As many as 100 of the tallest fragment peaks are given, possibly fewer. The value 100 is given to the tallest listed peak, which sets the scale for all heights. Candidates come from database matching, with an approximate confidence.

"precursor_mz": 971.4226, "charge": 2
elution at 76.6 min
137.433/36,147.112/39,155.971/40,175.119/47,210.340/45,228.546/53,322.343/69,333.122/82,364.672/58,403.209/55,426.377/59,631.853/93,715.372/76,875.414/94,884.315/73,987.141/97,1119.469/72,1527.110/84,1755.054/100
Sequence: GQM[+15.9949]IEFTEDC[+57.0215]PSLQDR, 90%
Formula: C79H124N22O31S2; Theoretical neutral mass: 1940.8244 Da; Share of listed intensity explained: 22%; Bond coverage: 4 of 15; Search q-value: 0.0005; Protein's organism: Mus musculus; Precursor neutral mass: 1940.831 Da; Residues whose order the peaks leave open: G1-M3, I4-T7, E8-C10, P11-D15
Marked peaks: 175.12 y1 | 333.12 b3 | 715.37 y6 | 1119.47 y9

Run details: Species sampled: Mus musculus. The sample: material: retina; genotype: wild type; health: healthy; time: postnatal day 38; setting: dark rearing to postnatal day 28, then cyclic light rearing for 9 days; sex: male. Proteolysis was carried out with trypsin. Mass spectrometer: Q Exactive. Fragmentation method: HCD.